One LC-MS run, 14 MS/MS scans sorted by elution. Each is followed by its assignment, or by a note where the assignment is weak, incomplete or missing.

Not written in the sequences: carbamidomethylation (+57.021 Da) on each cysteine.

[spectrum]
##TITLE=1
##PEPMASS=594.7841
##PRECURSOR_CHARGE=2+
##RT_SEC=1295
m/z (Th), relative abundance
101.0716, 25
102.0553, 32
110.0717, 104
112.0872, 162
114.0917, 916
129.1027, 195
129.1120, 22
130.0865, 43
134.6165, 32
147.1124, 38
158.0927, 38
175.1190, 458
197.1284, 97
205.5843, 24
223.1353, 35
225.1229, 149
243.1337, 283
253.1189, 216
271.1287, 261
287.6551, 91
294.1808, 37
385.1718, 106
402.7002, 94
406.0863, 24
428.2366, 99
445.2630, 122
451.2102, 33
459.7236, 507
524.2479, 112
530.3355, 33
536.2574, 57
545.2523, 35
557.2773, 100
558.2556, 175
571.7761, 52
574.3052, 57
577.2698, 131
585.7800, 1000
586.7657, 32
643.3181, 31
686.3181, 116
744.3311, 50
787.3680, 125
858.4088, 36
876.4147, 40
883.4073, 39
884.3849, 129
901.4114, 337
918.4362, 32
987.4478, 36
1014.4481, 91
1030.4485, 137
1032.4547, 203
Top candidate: [+42.0106]-VENTEENRR
How sure: 90%
Residues the ladder does not order: T4-E5, N7-R8
Fragment matches:
| m/z | ion |
|---|---|
| 585.7800 | prec-H2O++ |
| 114.0917 | a1 |
| 459.7236 | y7++ |
| 175.1190 | y1 |
| 901.4114 | y7-NH3 |
| 243.1337 | a2 |
| 271.1287 | b2 |
| 253.1189 | b2-H2O |
| 112.0872 | R-NH3 immonium |
| 1030.4485 | y8-NH3 |
| 787.3680 | y6-NH3 |
| 445.2630 | y3 |
| 686.3181 | y5-NH3 |
| 524.2479 | y8++ |
| 385.1718 | b3 |
| 557.2773 | y4-NH3 |
| 428.2366 | y3-NH3 |
| 402.7002 | y6++ |
| 1014.4481 | b8 |
| 287.6551 | y4++ |
| 574.3052 | y4 |
| 158.0927 | y1-NH3 |
| 451.2102 | y7-NH3++ |
| 918.4362 | y7 |
| 102.0553 | E immonium |
| 129.1120 | R immonium |

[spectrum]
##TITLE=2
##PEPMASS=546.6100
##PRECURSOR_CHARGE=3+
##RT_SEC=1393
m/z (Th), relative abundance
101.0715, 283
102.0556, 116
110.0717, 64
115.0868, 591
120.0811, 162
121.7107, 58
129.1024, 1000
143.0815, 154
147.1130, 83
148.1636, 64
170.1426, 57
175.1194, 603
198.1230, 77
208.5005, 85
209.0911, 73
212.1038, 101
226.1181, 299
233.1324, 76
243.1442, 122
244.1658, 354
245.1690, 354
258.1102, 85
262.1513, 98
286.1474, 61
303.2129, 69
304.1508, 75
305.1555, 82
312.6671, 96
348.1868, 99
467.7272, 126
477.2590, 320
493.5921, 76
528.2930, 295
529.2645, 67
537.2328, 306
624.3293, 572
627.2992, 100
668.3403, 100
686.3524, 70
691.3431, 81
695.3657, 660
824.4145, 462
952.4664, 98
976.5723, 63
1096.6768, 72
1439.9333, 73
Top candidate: AANKEATQEAFMK[+43.0058]R
How sure: 60%
Fragment matches:
| m/z | ion |
|---|---|
| 695.3657 | y5 |
| 175.1194 | y1 |
| 115.0868 | a2 |
| 624.3293 | y4 |
| 824.4145 | y6 |
| 477.2590 | y3 |
| 101.0715 | Q immonium |
| 120.0811 | F immonium |
| 143.0815 | b2 |
| 467.7272 | y7-H2O++ |
| 243.1442 | NK internal |
| 102.0556 | E immonium |
| 668.3403 | b7-H2O |
| 627.2992 | y10++ |
| 348.1868 | y5++ |
| 952.4664 | y7 |
| 312.6671 | y4++ |
| 258.1102 | QE internal |
| 691.3431 | y11++ |
| 304.1508 | y4-NH3++ |
| 686.3524 | b7 |

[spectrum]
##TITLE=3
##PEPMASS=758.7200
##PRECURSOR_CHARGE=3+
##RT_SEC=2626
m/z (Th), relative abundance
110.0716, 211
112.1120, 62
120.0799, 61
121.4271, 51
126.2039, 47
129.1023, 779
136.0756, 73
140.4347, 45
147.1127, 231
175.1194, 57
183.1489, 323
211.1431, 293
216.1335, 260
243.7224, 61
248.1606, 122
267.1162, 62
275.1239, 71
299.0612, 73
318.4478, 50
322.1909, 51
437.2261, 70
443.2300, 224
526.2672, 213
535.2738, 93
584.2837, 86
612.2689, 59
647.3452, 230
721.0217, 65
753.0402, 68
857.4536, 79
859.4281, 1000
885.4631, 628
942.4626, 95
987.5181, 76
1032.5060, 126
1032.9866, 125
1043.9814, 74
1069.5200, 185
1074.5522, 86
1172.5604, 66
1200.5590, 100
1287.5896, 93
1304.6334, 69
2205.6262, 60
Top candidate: [+26.0157]-IASGRPYNPSMSKPDGWGVTK
How sure: 35%
Fragment matches:
| m/z | ion |
|---|---|
| 859.4281 | y8 |
| 129.1023 | y1-H2O |
| 885.4631 | b8 |
| 183.1489 | a2 |
| 211.1431 | b2 |
| 216.1335 | SK internal |
| 147.1127 | y1 |
| 647.3452 | y6 |
| 443.2300 | b8++ |
| 526.2672 | b10-H2O++ |
| 1032.5060 | y19++ |
| 248.1606 | y2 |
| 535.2738 | b10++ |
| 1287.5896 | b12 |
| 1074.5522 | y10 |
| 857.4536 | a8 |
| 987.5181 | y9 |
| 136.0756 | Y immonium |
| 753.0402 | prec-NH3+++ |
| 112.1120 | a1 |

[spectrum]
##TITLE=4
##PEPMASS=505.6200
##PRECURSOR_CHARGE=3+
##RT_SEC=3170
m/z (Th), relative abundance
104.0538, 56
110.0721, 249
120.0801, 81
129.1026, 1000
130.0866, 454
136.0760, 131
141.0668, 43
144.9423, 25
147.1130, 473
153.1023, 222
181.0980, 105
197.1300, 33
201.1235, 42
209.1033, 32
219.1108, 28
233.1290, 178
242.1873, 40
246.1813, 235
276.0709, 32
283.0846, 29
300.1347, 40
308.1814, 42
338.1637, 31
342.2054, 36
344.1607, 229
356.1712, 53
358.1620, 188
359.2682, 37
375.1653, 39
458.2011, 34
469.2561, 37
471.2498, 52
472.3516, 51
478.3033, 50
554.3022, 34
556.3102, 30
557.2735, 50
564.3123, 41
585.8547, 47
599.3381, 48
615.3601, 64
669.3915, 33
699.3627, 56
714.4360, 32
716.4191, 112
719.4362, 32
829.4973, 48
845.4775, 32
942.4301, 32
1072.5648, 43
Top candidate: ADLKQLMVHAFIK picked at isotope +1
How sure: 99%
Protein: Dual specificity mitogen-activated protein kinase kinase 1 (MAP2K1, Q02750) | Residues the ladder does not order: A1-Q5, F11-I12
Fragment matches:
| m/z | ion |
|---|---|
| 129.1026 | y1-H2O |
| 147.1130 | y1 |
| 130.0866 | y1-NH3 |
| 110.0721 | H immonium |
| 120.0801 | F immonium |
| 615.3601 | y5 |
| 104.0538 | M immonium |
| 356.1712 | HAF internal |
| 478.3033 | y4 |
| 599.3381 | y10-NH3++ |
| 308.1814 | y5++ |
| 242.1873 | y2-H2O |
| 469.2561 | HAFI internal |
| 554.3022 | b10++ |
| 669.3915 | b6 |
| 714.4360 | y6 |
| 845.4775 | y7 |
| 556.3102 | b5 |

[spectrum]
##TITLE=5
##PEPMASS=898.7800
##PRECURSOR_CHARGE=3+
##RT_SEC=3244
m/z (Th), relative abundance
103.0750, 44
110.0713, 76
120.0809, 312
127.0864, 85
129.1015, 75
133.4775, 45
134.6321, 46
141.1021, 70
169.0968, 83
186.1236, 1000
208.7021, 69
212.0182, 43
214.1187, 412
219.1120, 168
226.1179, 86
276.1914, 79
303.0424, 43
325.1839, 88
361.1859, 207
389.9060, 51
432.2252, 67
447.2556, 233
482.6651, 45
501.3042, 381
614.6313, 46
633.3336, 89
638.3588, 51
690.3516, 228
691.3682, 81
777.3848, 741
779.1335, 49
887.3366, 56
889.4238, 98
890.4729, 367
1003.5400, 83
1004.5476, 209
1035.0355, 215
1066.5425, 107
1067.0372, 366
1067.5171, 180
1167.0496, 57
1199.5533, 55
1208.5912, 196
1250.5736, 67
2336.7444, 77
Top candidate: NVFAEPQVLHN[+0.9840]GLVM[+15.9949]EMEHPTVGK picked at isotope +1
How sure: 75%
Other candidates: NVFAEPQVLHNGLVM[+15.9949]EMEHPTVGK picked at isotope +2 (5%)
Fragment matches, assuming the first:
| m/z | ion |
|---|---|
| 186.1236 | a2 |
| 214.1187 | b2 |
| 501.3042 | y5 |
| 1067.0372 | y19++ |
| 120.0809 | F immonium |
| 361.1859 | b3 |
| 219.1120 | FA internal |
| 889.4238 | b16-H2O++ |
| 226.1179 | PQ internal |
| 110.0713 | H immonium |
| 129.1015 | y1-H2O |
| 432.2252 | b4 |
| 1167.0496 | y21++ |
| 638.3588 | y6 |

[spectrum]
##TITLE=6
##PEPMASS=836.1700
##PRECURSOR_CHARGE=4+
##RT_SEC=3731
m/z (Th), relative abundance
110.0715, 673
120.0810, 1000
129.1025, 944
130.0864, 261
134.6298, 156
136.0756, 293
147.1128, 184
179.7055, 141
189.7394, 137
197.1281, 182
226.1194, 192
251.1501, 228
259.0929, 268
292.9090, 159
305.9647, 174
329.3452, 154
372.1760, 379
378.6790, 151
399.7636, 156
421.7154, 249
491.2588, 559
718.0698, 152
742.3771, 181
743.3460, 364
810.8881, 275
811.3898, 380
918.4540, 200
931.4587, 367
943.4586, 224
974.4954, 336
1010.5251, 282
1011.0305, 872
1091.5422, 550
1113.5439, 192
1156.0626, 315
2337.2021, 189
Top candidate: NKMNGTLTAVESFLTIHSGPEGLSIHDGTWK picked at isotope +1
How sure: 85%
Protein: Saccharopine dehydrogenase-like oxidoreductase (SCCPDH, Q8NBX0) | Residues the ladder does not order: N1-A9, S12-F13, L14-I16, H17-L23, S24-I25, H26-D27, G28-W30
Fragment matches:
| m/z | ion |
|---|---|
| 120.0810 | F immonium |
| 129.1025 | y1-H2O |
| 110.0715 | H immonium |
| 491.2588 | y4 |
| 1091.5422 | y20++ |
| 811.3898 | y15++ isotope |
| 372.1760 | y6++ |
| 931.4587 | b9 |
| 743.3460 | y6 |
| 974.4954 | y18++ |
| 1156.0626 | y21++ |
| 810.8881 | y15++ |
| 130.0864 | y1-NH3 |
| 421.7154 | b8-H2O++ |
| 251.1501 | IH internal |
| 943.4586 | y8 |
| 226.1194 | b2-NH3 |
| 147.1128 | y1 |

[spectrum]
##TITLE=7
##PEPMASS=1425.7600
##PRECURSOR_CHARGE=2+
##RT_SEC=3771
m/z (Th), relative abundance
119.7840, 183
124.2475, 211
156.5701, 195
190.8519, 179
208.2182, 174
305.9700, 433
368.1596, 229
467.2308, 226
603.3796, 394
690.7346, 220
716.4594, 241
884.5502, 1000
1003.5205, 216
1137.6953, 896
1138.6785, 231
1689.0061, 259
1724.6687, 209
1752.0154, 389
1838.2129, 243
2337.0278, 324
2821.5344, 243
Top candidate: IVGYFVSGCDPSIM[+15.9949]GIGPVPAISGALKK picked at isotope +1
How sure: 60%
Fragment matches:
| m/z | ion |
|---|---|
| 884.5502 | y9 |
| 1137.6953 | y12 |
| 603.3796 | y6 |
| 1752.0154 | y18 |
| 716.4594 | y7 |
| 368.1596 | GYF internal |

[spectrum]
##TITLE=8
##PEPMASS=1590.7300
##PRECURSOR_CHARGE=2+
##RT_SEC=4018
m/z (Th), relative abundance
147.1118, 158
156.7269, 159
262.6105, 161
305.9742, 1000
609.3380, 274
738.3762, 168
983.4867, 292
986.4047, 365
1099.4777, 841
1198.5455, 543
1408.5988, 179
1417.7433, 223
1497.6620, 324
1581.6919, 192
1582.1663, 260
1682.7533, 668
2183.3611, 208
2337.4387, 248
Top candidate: CSLEMIDHIVGNQPDQEMVSASEWYLK picked at isotope +1
How sure: 90%
Protein: 4-hydroxyphenylpyruvate dioxygenase (HPD, P32754) | Residues the ladder does not order: C1-H8, G11-Q13, P14-V19, S20-S22, W24-L26
Fragment matches:
| m/z | ion |
|---|---|
| 1099.4777 | b9 |
| 1682.7533 | y14 |
| 1198.5455 | b10 |
| 986.4047 | b8 |
| 1497.6620 | b13 |
| 983.4867 | y8 |
| 609.3380 | y4 |
| 1581.6919 | prec-NH3++ |
| 738.3762 | y5 |
| 147.1118 | y1 |

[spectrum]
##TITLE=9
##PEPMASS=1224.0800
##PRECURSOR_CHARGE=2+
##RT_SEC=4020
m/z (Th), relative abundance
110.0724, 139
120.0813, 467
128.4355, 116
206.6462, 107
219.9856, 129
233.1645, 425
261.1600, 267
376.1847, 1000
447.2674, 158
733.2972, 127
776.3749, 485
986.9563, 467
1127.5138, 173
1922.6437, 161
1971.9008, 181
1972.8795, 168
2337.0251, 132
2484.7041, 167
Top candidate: FIDVPTLCEMLSYTPSSSKDR picked at isotope +1
How sure: 90%
Protein: Mannose-6-phosphate isomerase (MPI, P34949) | Residues the ladder does not order: F1-I2, P5-L11, S12-T14, P15-R21
Fragment matches:
| m/z | ion |
|---|---|
| 376.1847 | b3 |
| 776.3749 | y7 |
| 120.0813 | F immonium |
| 233.1645 | a2 |
| 261.1600 | b2 |
| 1971.9008 | y17 |
| 1127.5138 | y10 |

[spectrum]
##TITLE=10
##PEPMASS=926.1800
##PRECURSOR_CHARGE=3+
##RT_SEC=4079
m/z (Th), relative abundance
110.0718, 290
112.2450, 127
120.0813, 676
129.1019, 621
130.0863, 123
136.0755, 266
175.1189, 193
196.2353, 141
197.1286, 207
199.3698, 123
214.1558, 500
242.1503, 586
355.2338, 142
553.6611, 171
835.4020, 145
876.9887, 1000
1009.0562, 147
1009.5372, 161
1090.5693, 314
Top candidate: QLLQLYLQALEKEGSLLSKQEESK picked at isotope +1
How sure: 60%
Fragment matches:
| m/z | ion |
|---|---|
| 129.1019 | y1-H2O |
| 242.1503 | b2 |
| 214.1558 | a2 |
| 1090.5693 | y19++ |
| 136.0755 | Y immonium |
| 1009.0562 | y18++ |
| 835.4020 | y7 |
| 355.2338 | b3 |
| 130.0863 | y1-NH3 |

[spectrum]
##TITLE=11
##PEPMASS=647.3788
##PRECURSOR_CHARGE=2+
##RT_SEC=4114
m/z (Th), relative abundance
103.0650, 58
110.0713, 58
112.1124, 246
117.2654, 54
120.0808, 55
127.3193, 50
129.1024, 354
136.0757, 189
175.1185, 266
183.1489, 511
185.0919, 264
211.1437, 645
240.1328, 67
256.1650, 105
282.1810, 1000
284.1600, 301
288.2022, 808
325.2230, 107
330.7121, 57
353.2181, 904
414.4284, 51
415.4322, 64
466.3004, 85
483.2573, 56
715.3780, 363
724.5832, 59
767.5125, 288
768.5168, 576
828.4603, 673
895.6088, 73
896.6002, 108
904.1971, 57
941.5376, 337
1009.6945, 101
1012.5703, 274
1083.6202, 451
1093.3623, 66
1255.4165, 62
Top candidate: [+26.0157]-IAAAILNTPDLR
How sure: 85%
Protein: Aspartate aminotransferase, mitochondrial (GOT2, P00505) | Residues the ladder does not order: I1-A2, N7-D10
Fragment matches:
| m/z | ion |
|---|---|
| 282.1810 | b3 |
| 353.2181 | b4 |
| 288.2022 | y2 |
| 828.4603 | y7 |
| 211.1437 | b2 |
| 183.1489 | a2 |
| 1083.6202 | y10 |
| 715.3780 | y6 |
| 941.5376 | y8 |
| 1012.5703 | y9 |
| 175.1185 | y1 |
| 112.1124 | a1 |
| 325.2230 | a4 |
| 256.1650 | AAI internal |
| 466.3004 | b5 |
| 483.2573 | y4-NH3 |

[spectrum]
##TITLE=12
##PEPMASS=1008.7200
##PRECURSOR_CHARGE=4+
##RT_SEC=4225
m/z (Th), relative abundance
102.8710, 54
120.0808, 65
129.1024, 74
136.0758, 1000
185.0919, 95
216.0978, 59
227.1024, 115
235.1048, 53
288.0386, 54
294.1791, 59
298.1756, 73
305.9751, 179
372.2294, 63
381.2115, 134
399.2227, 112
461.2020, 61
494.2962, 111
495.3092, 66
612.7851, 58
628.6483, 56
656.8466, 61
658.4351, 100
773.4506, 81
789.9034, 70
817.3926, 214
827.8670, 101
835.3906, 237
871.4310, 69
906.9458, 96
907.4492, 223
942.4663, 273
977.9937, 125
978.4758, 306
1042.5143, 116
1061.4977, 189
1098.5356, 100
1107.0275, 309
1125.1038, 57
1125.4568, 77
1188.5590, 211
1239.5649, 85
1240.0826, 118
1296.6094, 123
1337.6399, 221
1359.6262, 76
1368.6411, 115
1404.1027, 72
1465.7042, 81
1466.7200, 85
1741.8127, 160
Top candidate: SPLTICYPEYAGSN[+0.9840]TYEEAAAYIQCQFEDLNKRK picked at isotope +1
How sure: 45%
Other candidates: SPLTICYPEYAGSNTYEEAAAYIQCQFEDLNKRK picked at isotope +2 (40%)
Protein: Guanine nucleotide-binding protein G(i) subunit alpha-1 (GNAI1, P63096)
Fragment matches, assuming the first:
| m/z | ion |
|---|---|
| 136.0758 | Y immonium |
| 1107.0275 | y18++ |
| 942.4663 | y15++ |
| 835.3906 | b7 |
| 907.4492 | y14++ isotope |
| 1337.6399 | y10 |
| 817.3926 | b7-H2O |
| 1188.5590 | y19++ |
| 1061.4977 | b9 |
| 381.2115 | b4-H2O |
| 977.9937 | y16++ |
| 1296.6094 | y21++ |
| 1042.5143 | y17++ |
| 1368.6411 | y23++ |
| 227.1024 | PE internal |
| 399.2227 | b4 |
| 494.2962 | b5-H2O |
| 1098.5356 | y18-NH3++ |
| 658.4351 | y5 |
| 906.9458 | y14++ |
| 185.0919 | b2 |
| 1466.7200 | y11 isotope |
| 773.4506 | y6 |
| 1465.7042 | y11 |
| 1359.6262 | y23-H2O++ |
| 129.1024 | y1-H2O |
| 298.1756 | b3 |
| 789.9034 | y12++ |
| 871.4310 | y13++ |
| 120.0808 | F immonium |
| 461.2020 | PEYA internal |
| 216.0978 | AGS internal |
| 628.6483 | y15+++ |
| 235.1048 | YA internal |

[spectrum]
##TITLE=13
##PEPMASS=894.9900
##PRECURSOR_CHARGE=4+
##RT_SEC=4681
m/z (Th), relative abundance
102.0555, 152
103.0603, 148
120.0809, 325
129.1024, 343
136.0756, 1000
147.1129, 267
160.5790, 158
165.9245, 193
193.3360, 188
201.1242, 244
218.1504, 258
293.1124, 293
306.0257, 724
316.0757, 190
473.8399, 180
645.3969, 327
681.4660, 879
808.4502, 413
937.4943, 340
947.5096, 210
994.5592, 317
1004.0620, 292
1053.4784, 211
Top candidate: KNILLVPIAFTSDHIETLYELDIEYSQVLAK picked at isotope +1
How sure: 60%
Fragment matches:
| m/z | ion |
|---|---|
| 136.0756 | Y immonium |
| 681.4660 | b6 |
| 808.4502 | y7 |
| 129.1024 | y1-H2O |
| 937.4943 | y8 |
| 645.3969 | y6 |
| 120.0809 | F immonium |
| 994.5592 | b18-H2O++ |
| 293.1124 | YE internal |
| 147.1129 | y1 |
| 218.1504 | y2 |
| 201.1242 | y2-NH3 |
| 102.0555 | E immonium |

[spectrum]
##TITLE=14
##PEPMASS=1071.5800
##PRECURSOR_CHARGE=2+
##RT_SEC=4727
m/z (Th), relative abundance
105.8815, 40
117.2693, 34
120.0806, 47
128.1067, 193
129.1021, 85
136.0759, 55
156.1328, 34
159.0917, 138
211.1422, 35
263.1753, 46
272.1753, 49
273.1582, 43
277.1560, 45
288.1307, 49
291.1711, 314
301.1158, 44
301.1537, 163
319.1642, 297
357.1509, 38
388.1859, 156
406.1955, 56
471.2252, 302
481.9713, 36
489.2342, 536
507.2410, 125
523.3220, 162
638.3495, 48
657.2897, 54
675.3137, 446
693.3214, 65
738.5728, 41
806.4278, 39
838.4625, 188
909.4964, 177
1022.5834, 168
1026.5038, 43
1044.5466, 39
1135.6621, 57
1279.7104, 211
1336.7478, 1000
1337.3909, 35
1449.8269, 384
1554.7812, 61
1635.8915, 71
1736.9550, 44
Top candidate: [+42.0106]-LYSTWIGGSILASLDTFKK
How sure: 90%
Residues the ladder does not order: L1-Y2, G8-S9, S13-L14, T16-K19
Fragment matches:
| m/z | ion |
|---|---|
| 1336.7478 | y13 |
| 489.2342 | b4-H2O |
| 675.3137 | b5-H2O |
| 1449.8269 | y14 |
| 291.1711 | a2 |
| 319.1642 | b2 |
| 1279.7104 | y12 |
| 128.1067 | a1 |
| 838.4625 | y7 |
| 909.4964 | y8 |
| 1022.5834 | y9 |
| 301.1537 | b2-H2O |
| 523.3220 | y4 |
| 388.1859 | b3-H2O |
| 159.0917 | W immonium |
| 507.2410 | b4 |
| 129.1021 | y1-H2O |
| 1635.8915 | y15 |
| 693.3214 | b5 |
| 1135.6621 | y10 |
| 406.1955 | b3 |
| 136.0759 | Y immonium |
| 288.1307 | TW internal |
| 638.3495 | y5 |
| 120.0806 | F immonium |
| 1736.9550 | y16 |

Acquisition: Sampled organism(s): Homo sapiens. The study asks whether proteolytic degradation of podocyte cytoskeletal proteins in kidneys donated after brain death relates to post-transplant graft dysfunction. Pooled donor kidney biopsies from suboptimal and good outcome groups were separated by SDS-PAGE, and gel lanes were cut into slices for protein topography and migration analysis (PROTOMAP). Each pool was run in two aliquot lanes. Experimental condition: run type: fraction series; material: kidney cortex biopsy, pooled; fraction: gel slice 15. The protease here was trypsin. What were the spectra measured on? Q Exactive HF.